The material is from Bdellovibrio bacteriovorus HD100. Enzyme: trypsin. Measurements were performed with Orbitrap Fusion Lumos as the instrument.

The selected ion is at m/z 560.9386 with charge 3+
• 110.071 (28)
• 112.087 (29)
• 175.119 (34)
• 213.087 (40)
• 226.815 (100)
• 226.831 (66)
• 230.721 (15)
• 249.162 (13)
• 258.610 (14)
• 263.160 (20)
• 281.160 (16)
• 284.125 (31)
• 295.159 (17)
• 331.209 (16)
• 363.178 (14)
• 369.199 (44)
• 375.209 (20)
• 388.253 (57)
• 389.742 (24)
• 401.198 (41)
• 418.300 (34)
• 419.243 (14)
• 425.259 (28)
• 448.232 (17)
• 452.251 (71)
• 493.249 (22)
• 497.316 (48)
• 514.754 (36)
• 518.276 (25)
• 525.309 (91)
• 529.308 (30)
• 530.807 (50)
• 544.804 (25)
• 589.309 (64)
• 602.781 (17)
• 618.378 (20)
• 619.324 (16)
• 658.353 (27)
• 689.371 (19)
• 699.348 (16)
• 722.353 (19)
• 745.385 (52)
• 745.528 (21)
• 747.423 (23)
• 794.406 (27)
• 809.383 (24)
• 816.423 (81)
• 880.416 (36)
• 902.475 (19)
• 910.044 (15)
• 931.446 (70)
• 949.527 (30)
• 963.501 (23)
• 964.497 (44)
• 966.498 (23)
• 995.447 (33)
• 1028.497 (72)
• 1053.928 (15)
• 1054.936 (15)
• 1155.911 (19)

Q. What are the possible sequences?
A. (+304.21)-M(+15.99)HPDASEATM(+15.99)VR (confidence 0.99)

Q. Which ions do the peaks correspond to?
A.
immonium H 110.071
immonium R-NH3 112.087
y1 175.119
b2^2 295.159
b4^2 401.198
b1 452.251
b2-CH4SO 525.309
y5-CH4SO 529.308
b2 589.309
y6-CH4SO 658.353
y6 722.353
y7-CH4SO 745.385
y7 809.383
y8-CH4SO 816.423
y8 880.416
y9-CH4SO 931.446
y9 995.447
y10-CH4SO 1028.497